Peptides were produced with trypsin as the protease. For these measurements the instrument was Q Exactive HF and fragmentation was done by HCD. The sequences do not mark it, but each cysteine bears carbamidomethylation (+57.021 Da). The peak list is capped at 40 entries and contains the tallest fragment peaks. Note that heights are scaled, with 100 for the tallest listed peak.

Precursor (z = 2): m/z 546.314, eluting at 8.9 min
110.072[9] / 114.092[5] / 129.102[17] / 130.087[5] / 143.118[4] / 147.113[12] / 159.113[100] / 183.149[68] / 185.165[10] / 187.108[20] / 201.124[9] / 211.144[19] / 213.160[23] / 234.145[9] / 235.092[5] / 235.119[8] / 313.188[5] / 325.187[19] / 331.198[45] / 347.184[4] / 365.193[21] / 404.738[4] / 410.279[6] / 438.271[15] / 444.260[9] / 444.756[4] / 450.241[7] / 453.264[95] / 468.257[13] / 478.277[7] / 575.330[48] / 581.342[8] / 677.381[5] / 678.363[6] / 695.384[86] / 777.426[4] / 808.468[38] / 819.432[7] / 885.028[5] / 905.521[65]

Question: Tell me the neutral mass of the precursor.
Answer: From (m/z − 1.00728) × 2 we get 1090.613 Da.

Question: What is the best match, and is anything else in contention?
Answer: SVPINLHPSK 0.99

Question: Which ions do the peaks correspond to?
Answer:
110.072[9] H immonium / 114.092[5] ? / 129.102[17] y1-H2O / 130.087[5] y1-NH3 / 143.118[4] ? / 147.113[12] y1 / 159.113[100] a2 / 183.149[68] int PI-CO / 185.165[10] ? / 187.108[20] b2 / 201.124[9] ? / 211.144[19] int PI / 213.160[23] ? / 234.145[9] y2 / 235.092[5] ? / 235.119[8] int HP / 313.188[5] y3-H2O / 325.187[19] int PIN / 331.198[45] y3 / 347.184[4] ? / 365.193[21] int NLH / 404.738[4] y7(2+) / 410.279[6] ? / 438.271[15] int PINL / 444.260[9] y8-H2O(2+) / 444.756[4] y8-NH3(2+) / 450.241[7] ? / 453.264[95] y8(2+) / 468.257[13] y4 / 478.277[7] int INLH / 575.330[48] int PINLH / 581.342[8] y5 / 677.381[5] ? / 678.363[6] y6-NH3 / 695.384[86] y6 / 777.426[4] ? / 808.468[38] y7 / 819.432[7] ? / 885.028[5] ? / 905.521[65] y8

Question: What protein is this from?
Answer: Large ribosomal subunit protein uL24A (RPL26A, P05743), residues 94 to 103 (shared; other genes: 1).